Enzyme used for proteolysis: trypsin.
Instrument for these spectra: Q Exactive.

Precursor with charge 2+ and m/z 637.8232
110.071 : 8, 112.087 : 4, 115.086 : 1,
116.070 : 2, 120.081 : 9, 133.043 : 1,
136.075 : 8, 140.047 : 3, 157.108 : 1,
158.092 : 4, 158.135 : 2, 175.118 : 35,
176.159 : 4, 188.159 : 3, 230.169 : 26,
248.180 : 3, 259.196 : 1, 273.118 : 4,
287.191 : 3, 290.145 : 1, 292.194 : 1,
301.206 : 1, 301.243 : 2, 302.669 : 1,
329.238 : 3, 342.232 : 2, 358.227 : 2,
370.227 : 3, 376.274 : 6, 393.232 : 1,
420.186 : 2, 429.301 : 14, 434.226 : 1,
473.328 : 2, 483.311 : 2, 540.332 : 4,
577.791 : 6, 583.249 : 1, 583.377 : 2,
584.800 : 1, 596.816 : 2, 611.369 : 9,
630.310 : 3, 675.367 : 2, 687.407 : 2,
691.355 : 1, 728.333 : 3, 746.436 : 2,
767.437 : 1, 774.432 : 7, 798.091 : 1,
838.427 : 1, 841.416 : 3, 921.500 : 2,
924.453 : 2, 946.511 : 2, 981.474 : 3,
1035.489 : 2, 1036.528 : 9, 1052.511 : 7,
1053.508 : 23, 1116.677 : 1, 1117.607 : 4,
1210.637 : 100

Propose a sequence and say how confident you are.
(tmt)-GM(ox)IGAYFDR
How sure: very high, 99%

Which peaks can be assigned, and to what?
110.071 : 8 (unassigned), 112.087 : 4 (R-NH3 immonium), 115.086 : 1 (unassigned),
116.070 : 2 (unassigned), 120.081 : 9 (F immonium), 133.043 : 1 (unassigned),
136.075 : 8 (Y immonium), 140.047 : 3 (unassigned), 157.108 : 1 (y1-H2O),
158.092 : 4 (y1-NH3), 158.135 : 2 (unassigned), 175.118 : 35 (y1),
176.159 : 4 (unassigned), 188.159 : 3 (unassigned), 230.169 : 26 (tag ion),
248.180 : 3 (unassigned), 259.196 : 1 (a1), 273.118 : 4 (y2-NH3),
287.191 : 3 (b1), 290.145 : 1 (y2), 292.194 : 1 (unassigned),
301.206 : 1 (unassigned), 301.243 : 2 (unassigned), 302.669 : 1 (unassigned),
329.238 : 3 (unassigned), 342.232 : 2 (unassigned), 358.227 : 2 (unassigned),
370.227 : 3 (b2-CH4SO), 376.274 : 6 (unassigned), 393.232 : 1 (unassigned),
420.186 : 2 (y3-NH3), 429.301 : 14 (unassigned), 434.226 : 1 (b2),
473.328 : 2 (unassigned), 483.311 : 2 (b3-CH4SO), 540.332 : 4 (b4-CH4SO),
577.791 : 6 (unassigned), 583.249 : 1 (y4-NH3), 583.377 : 2 (unassigned),
584.800 : 1 (unassigned), 596.816 : 2 (unassigned), 611.369 : 9 (b5-CH4SO),
630.310 : 3 (unassigned), 675.367 : 2 (b5), 687.407 : 2 (unassigned),
691.355 : 1 (unassigned), 728.333 : 3 (y6), 746.436 : 2 (unassigned),
767.437 : 1 (unassigned), 774.432 : 7 (b6-CH4SO), 798.091 : 1 (unassigned),
838.427 : 1 (b6), 841.416 : 3 (y7), 921.500 : 2 (b7-CH4SO),
924.453 : 2 (y8-CH4SO), 946.511 : 2 (unassigned), 981.474 : 3 (unassigned),
1035.489 : 2 (unassigned), 1036.528 : 9 (b8-CH4SO), 1052.511 : 7 (unassigned),
1053.508 : 23 (unassigned), 1116.677 : 1 (unassigned), 1117.607 : 4 (unassigned),
1210.637 : 100 (unassigned)

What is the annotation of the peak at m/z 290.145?
The identity of the m/z 290.145 peak is y2: the last 2 residues (DR), charge 1+.

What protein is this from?
Integrin alpha-2 domain-containing protein (NEMVEDRAFT_v1g196726, A7RG71), residues 225 to 233.